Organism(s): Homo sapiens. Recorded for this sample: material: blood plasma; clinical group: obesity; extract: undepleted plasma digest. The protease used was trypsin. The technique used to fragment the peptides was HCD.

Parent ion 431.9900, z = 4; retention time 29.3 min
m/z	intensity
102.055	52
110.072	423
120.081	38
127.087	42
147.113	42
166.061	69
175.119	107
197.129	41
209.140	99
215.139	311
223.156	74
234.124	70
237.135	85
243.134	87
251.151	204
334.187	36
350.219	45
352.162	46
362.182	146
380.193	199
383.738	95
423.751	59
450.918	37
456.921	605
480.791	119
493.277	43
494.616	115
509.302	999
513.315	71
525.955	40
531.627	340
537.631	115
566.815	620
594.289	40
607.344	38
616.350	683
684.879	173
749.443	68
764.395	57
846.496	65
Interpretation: LELHVDGPPPRPQLR with an M+1 precursor
Confidence: very likely
Modifications: none; Formula: C77H126N24O21; Intensity explained: 88%; Taxon: Homo sapiens; Precursor neutral mass: 1723.931 Da (M+1 peak)
Peak identities: {"imm. E": 102.06, "imm. H": 110.07, "y1": 175.12, "int(HV-CO)": 209.14, "a2": 215.14, "int(LH-CO)": 223.16, "int(HV)": 237.14, "b2": 243.13, "int(LH)": 251.15, "int(LHV)": 350.22, "int(HVD)": 352.16, "int(ELH-H2O)": 362.18, "int(ELH)": 380.19, "y6²⁺": 383.74, "y7-NH3²⁺": 423.75, "y12³⁺": 456.92, "y8²⁺": 480.79, "b4": 493.28, "y13³⁺": 494.62, "y9²⁺": 509.30, "y4": 513.32, "y14³⁺": 537.63, "y10²⁺": 566.82, "y11-H2O²⁺": 607.34, "y11²⁺": 616.35, "y12²⁺": 684.88, "y6-NH3": 749.44, "b7": 764.40, "y7-NH3": 846.50}